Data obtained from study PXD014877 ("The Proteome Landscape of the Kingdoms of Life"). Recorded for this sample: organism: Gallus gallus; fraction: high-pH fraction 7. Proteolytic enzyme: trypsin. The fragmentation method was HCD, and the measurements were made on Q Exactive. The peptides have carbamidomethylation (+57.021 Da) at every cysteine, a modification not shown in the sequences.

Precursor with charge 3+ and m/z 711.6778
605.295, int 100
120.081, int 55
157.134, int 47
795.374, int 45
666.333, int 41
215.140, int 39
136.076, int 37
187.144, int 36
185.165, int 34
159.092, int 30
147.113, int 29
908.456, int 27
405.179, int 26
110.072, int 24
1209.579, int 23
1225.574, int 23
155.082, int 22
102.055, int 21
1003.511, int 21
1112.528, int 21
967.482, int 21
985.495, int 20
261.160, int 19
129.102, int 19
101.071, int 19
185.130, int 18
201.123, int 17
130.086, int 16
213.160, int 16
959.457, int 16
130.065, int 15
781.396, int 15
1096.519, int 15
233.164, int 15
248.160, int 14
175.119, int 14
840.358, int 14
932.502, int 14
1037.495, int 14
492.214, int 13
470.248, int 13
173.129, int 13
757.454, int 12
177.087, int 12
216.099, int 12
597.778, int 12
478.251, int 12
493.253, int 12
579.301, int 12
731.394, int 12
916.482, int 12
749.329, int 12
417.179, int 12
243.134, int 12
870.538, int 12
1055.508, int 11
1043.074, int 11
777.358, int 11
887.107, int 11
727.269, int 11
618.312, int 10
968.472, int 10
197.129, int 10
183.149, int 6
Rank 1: LTGLHQMWEELESTTQ[+0.9840]TK (almost certain)
PTMs: deamidation on Q16 | Monoisotopic mass: 2132.0096 Da | Intensity explained: 38% | Organism: Gallus gallus | Precursor neutral mass: 2132.012 Da | Residues whose order the peaks leave open: L1-T2, G3-M7, T15-Q16
Matched peaks:
* 101.071 = immonium Q
* 102.055 = immonium E
* 110.072 = immonium H
* 129.102 = y1-H2O
* 130.086 = y1-NH3
* 147.113 = y1
* 159.092 = immonium W
* 187.144 = a2
* 197.129 = b2-H2O
* 215.140 = b2
* 248.160 = y2
* 478.251 = y4
* 579.301 = y5
* 666.333 = y6
* 777.358 = y7-H2O
* 781.396 = b7
* 795.374 = y7
* 908.456 = y8
* 967.482 = b8
* 1037.495 = y9
* 1096.519 = b9
* 1225.574 = b10